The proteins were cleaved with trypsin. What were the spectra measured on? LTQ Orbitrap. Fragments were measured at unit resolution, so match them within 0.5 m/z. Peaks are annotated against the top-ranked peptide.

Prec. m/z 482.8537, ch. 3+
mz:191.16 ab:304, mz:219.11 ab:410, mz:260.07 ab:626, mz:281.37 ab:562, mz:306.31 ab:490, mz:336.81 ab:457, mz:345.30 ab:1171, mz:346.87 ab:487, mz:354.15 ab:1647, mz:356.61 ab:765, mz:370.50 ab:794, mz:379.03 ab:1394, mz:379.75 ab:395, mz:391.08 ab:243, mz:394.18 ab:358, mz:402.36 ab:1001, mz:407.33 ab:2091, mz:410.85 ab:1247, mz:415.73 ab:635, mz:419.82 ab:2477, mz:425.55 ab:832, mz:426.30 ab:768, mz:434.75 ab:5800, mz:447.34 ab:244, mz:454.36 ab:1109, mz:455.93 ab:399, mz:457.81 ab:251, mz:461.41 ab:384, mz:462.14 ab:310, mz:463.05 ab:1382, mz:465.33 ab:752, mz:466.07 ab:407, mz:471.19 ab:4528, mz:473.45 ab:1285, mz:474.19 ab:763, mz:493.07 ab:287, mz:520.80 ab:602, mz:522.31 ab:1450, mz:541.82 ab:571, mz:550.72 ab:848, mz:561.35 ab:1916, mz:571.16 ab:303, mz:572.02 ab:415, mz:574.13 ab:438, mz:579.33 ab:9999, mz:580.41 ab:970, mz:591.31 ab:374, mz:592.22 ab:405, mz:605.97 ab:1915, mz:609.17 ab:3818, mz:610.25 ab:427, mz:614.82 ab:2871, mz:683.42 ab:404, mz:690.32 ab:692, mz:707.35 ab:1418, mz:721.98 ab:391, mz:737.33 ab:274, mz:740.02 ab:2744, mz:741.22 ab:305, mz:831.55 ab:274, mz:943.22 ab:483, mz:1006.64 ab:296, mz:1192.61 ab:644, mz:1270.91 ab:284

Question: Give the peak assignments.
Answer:
| m/z | ion |
|---|---|
| 191.16 | a2 |
| 219.11 | b2 |
| 306.31 | y2 |
| 345.30 | y6-H2O++ |
| 354.15 | y6++ |
| 407.33 | y3 |
| 410.85 | y7-H2O++ |
| 419.82 | y7++ |
| 425.55 | b7-H2O++ |
| 434.75 | b7++ |
| 454.36 | b8-H2O++ |
| 462.14 | b4 |
| 463.05 | b8++ |
| 520.80 | b9++ |
| 522.31 | y4 |
| 550.72 | y9++ |
| 561.35 | y5-H2O |
| 579.33 | y5 |
| 580.41 | y5 13C |
| 591.31 | b5-H2O |
| 592.22 | b5-NH3 |
| 605.97 | y10-H2O++ |
| 609.17 | b5 |
| 610.25 | b5 13C |
| 614.82 | y10++ |
| 707.35 | y6 |

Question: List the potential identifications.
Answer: SMQDM[Oxidation]MQGDTMR
Match probability: 99%